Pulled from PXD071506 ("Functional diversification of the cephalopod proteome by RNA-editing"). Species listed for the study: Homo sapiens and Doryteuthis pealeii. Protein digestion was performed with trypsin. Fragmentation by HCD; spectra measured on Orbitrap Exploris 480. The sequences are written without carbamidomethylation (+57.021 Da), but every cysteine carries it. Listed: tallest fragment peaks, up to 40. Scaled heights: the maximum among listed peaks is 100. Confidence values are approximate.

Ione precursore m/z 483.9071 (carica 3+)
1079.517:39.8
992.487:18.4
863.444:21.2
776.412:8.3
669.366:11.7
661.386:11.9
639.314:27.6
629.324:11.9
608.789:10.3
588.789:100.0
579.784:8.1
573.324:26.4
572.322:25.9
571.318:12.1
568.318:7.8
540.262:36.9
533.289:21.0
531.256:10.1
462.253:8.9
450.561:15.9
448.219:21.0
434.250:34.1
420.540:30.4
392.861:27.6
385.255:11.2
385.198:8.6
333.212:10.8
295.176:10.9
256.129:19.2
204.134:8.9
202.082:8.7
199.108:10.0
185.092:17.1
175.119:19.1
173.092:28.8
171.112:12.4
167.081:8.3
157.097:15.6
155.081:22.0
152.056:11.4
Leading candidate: ATTPSESDKAESVK
Reliability: 0.99
Modified residues: none
Molecular formula: C59H100N16O26
Precursor error: +0.0 ppm
Intensity explained: 63%
Bond coverage: 10 of 13
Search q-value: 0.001
Protein match: Neurofilament protein (NF220, Q25388)
Position in protein: 616-629
Precursor neutral mass: 1448.699 Da
Order not shown by the fragments: A1-T2, S12-K14
Annotation:
ion	m/z
b_2-18	155.081
internal-PS-28	157.097
internal-PS-18	167.081
internal-TP-28	171.112
b_2	173.092
internal-PS	185.092
internal-TP	199.108
b_3-18	256.129
y_3	333.212
y_11^3	392.861
y_4	462.253
y_10-18^2	531.256
y_5	533.289
y_10^2	540.262
y_11-18^2	579.784
y_11^2	588.789
y_12^2	639.314
y_6	661.386
y_7	776.412
y_8	863.444
y_9	992.487
y_10	1079.517